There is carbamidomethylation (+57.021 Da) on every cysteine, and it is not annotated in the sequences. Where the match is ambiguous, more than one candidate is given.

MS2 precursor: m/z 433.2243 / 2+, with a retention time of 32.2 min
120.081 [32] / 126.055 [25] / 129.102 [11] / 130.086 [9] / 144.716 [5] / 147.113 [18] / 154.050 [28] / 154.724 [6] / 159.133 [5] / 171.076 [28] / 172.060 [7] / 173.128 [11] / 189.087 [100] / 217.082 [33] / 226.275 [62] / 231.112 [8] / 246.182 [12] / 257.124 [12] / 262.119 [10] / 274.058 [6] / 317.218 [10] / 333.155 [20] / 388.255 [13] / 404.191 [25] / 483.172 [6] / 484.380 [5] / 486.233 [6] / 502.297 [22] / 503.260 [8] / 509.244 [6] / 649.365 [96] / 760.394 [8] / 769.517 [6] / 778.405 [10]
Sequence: SEFNAAVK (0.99)
Mass error: -0.1 ppm
Explained intensity: 66%
Protein match: methylmalonate-semialdehyde dehydrogenase (CoA acylating) (CHLRE_16g675650v5, A8J3L9)
Residues: 73-80
Neutral mass: 864.434 Da
Stretches of unproven order: none
What each peak is:
120.081 [32] [immonium F] / 126.055 [25] [none] / 129.102 [11] [y1-H2O] / 130.086 [9] [y1-NH3] / 144.716 [5] [none] / 147.113 [18] [y1] / 154.050 [28] [none] / 154.724 [6] [none] / 159.133 [5] [none] / 171.076 [28] [none] / 172.060 [7] [none] / 173.128 [11] [none] / 189.087 [100] [a2] / 217.082 [33] [b2] / 226.275 [62] [none] / 231.112 [8] [none] / 246.182 [12] [y2] / 257.124 [12] [int. NAA] / 262.119 [10] [int. FN] / 274.058 [6] [none] / 317.218 [10] [y3] / 333.155 [20] [int. FNA] / 388.255 [13] [y4] / 404.191 [25] [int. FNAA] / 483.172 [6] [none] / 484.380 [5] [none] / 486.233 [6] [none] / 502.297 [22] [y5] / 503.260 [8] [none] / 509.244 [6] [none] / 649.365 [96] [y6] / 760.394 [8] [y7-H2O] / 769.517 [6] [none] / 778.405 [10] [y7]

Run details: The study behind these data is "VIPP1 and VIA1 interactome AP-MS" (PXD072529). The study covers Synechocystis sp. PCC 6803 and Chlamydomonas reinhardtii. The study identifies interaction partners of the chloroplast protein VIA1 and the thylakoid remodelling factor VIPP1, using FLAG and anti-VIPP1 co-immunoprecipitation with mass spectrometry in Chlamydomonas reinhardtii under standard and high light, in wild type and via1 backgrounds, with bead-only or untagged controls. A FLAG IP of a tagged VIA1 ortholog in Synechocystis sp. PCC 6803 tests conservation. Conditions of this sample: extract: co-immunoprecipitation eluate, in-gel trypsin digest. Proteins were cut into peptides with trypsin. Fragmentation was done with HCD.